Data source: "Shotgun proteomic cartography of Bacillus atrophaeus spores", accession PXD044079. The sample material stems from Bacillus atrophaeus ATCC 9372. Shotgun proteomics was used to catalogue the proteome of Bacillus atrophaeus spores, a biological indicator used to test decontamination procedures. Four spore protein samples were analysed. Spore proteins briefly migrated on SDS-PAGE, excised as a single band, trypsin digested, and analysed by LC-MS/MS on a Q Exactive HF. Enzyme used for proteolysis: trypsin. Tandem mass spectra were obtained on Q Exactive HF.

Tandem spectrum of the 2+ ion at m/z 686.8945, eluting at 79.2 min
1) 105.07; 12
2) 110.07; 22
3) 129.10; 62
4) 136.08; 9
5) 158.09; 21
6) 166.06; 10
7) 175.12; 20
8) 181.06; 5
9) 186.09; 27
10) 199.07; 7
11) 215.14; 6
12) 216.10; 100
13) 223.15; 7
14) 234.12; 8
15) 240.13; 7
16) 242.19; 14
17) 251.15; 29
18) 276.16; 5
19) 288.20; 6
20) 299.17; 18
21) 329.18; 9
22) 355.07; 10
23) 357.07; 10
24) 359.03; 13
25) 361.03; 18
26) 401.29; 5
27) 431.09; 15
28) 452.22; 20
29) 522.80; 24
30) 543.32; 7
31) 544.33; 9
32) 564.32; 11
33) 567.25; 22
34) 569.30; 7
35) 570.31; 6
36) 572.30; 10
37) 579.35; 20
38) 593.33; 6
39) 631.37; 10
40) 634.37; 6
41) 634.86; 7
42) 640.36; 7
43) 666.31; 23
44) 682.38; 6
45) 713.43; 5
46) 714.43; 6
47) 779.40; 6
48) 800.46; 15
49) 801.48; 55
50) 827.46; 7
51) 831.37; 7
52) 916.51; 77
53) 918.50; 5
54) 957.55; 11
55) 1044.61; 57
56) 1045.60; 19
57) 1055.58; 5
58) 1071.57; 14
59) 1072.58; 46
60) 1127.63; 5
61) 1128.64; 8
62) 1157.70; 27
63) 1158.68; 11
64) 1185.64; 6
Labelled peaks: y1 +R at 175.12; y2 +L at 288.20; y3 +I at 401.29; y5 +TE at 631.37; y7 +GL at 801.48; y8 +D at 916.51; y9 +K at 1044.61; y9 2+ at 522.80; y10 +I at 1157.70; y10 2+ at 579.35; b2 +SQ at 216.10; b3 +I at 329.18; b5 +KD at 572.30; y1-NH3 at 158.09; y11-H2O 2+ at 634.37; y11-NH3 2+ at 634.86; b2-NH3 at 199.07; int(LT) at 215.14; int(IK) at 242.19
Suggested sequence: SQIKDGLTEILR
How sure: 0.99
Alternatives: none close
Modified residues: none | Chemical formula: C59H105N17O20 | Backbone bonds with an ion: 8 of 11 | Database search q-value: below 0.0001 | From protein: YloU (BATR1942_05710, A0ABM5LWK9) | Precursor neutral mass: 1371.774 Da